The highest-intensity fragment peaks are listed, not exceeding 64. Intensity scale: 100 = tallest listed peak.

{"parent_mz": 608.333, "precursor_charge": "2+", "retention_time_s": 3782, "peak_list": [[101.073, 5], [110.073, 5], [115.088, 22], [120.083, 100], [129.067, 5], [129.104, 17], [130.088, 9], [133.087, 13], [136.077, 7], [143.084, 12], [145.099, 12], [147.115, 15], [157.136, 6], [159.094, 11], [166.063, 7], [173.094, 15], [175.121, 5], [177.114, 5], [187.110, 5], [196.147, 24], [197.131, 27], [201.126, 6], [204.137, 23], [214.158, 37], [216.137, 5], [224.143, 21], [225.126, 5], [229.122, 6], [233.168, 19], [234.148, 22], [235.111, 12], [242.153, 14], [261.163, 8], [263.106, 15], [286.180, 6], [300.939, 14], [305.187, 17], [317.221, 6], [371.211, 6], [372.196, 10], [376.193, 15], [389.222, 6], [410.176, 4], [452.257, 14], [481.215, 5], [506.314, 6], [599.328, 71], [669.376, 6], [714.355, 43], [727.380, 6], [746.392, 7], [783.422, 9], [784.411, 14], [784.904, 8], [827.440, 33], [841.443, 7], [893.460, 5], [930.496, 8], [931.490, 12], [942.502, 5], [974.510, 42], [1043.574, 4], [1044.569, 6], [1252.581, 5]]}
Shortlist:
1. QLFLDFFASK (prob. 0.99)
PTMs: none
Formula: C60H86N12O15
Backbone bonds with an ion: 8 of 9
Neutral mass: 1214.651 Da
Order not fixed by the main ion series: Q1-L2
Annotated peaks: a1 at 101.073 | F immonium at 120.083 | y1-H2O at 129.104 | y1-NH3 at 130.088 | y1 at 147.115 | int(LD-CO) at 201.126 | a2 at 214.158 | y2-H2O at 216.137 | b2-H2O at 224.143 | b2-NH3 at 225.126 | int(LD) at 229.122 | int(LF-CO) at 233.168 | y2 at 234.148 | int(DF-CO) at 235.111 | b2 at 242.153 | int(LF) at 261.163 | int(DF) at 263.106 | y3 at 305.187 | b3-H2O at 371.211 | b3-NH3 at 372.196 | int(FLD) at 376.193 | b3 at 389.222 | int(DFF) at 410.176 | y4 at 452.257 | int(DFFA) at 481.215 | y5 at 599.328 | y6 at 714.355 | b6-H2O at 746.392 | y7 at 827.440 | b7-H2O at 893.460 | y8 at 974.510

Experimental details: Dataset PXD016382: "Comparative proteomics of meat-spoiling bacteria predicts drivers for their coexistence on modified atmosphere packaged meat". Sample conditions: material: bacterial cells; medium: meat simulation medium; time: exponential growth phase. The proteins had been digested by trypsin. Setup: Q Exactive HF-X, HCD.